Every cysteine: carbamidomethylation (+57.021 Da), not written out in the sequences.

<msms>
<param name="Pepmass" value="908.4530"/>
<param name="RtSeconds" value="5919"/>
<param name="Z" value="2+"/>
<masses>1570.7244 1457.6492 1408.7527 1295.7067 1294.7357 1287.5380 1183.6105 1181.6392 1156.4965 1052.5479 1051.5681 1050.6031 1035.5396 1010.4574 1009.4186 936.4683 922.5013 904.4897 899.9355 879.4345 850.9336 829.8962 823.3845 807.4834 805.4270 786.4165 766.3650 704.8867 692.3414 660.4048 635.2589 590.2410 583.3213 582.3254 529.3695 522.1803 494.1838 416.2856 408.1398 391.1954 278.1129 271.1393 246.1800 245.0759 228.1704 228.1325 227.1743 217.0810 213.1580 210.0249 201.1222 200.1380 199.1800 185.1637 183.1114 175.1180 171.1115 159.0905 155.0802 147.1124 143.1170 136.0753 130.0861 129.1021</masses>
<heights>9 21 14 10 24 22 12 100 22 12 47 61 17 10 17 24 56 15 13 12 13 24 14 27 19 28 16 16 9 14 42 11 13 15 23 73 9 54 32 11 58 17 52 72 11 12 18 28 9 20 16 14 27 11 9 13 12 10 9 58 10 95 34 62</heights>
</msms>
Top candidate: DEYNIMKDFMIGLVK (firm)
Chemical formula: C82H130N18O24S2
Monoisotopic mass: 1814.8947 Da
Mass error: -1.8 ppm
From protein: Collagen alpha-6(VI) chain (COL6A6, A6NMZ7)
Location: 823-837
Neutral mass: 1814.891 Da
Annotated peaks: y1-H2O at 129.1021, y1-NH3 at 130.0861, Y immonium at 136.0753, IG-CO internal at 143.1170, y1 at 147.1124, IG internal at 171.1115, LV-CO internal at 185.1637, NI-CO internal at 200.1380, LV internal at 213.1580, a2 at 217.0810, NI internal at 228.1325, y2-H2O at 228.1704, b2 at 245.0759, y2 at 246.1800, YN internal at 278.1129, YNI internal at 391.1954, b3 at 408.1398, y4 at 416.2856, a4 at 494.1838, b4 at 522.1803, y5 at 529.3695, y10-H2O++ at 582.3254, b5 at 635.2589, y6 at 660.4048, y12++ at 704.8867, y13++ at 786.4165, y7 at 807.4834, y14++ at 850.9336, parent-NH3++ at 899.9355, y8-H2O at 904.4897, y8 at 922.5013, b8 at 1009.4186, y9 at 1050.6031, b9 at 1156.4965, y10 at 1181.6392, b10 at 1287.5380, y11 at 1294.7357, y12 at 1408.7527, b12 at 1457.6492, b13 at 1570.7244

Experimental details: Species sampled: Homo sapiens. Sample conditions: material: lung tissue; clinical group: adjacent non-malignant lung tissue; method: nanoLC-MS/MS, Q Exactive Plus, data-dependent, label-free. For these spectra the fragmentation method was HCD.